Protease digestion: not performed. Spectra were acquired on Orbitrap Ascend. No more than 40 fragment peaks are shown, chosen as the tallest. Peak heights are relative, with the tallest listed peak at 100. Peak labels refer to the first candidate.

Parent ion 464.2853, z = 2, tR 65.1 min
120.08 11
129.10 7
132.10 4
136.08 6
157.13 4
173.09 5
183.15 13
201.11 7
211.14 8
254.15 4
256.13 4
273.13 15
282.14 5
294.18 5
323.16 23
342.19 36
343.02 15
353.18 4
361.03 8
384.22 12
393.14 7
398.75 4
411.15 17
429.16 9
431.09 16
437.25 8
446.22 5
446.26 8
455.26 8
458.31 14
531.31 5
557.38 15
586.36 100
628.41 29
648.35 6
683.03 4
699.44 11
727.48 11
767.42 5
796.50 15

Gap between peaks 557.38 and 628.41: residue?
A gap of 71.03 fits alanine (A), residue mass 71.04.

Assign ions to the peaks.
| m/z | ion |
|---|---|
| 132.10 | y1 |
| 173.09 | a2 |
| 282.14 | b3-H2O |
| 353.18 | b4-H2O |
| 458.31 | y4 |
| 557.38 | y5 |
| 628.41 | y6 |
| 727.48 | y7 |

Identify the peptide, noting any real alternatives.
EAVAVVRAL
Probability correct: 99%
Other possibilities: n/a
Likely interfering peptide: MPLPGTKAL, charge 2, m/z 464.27; its peaks: b3 342.19, y6 586.36, y7 699.44, y8 796.50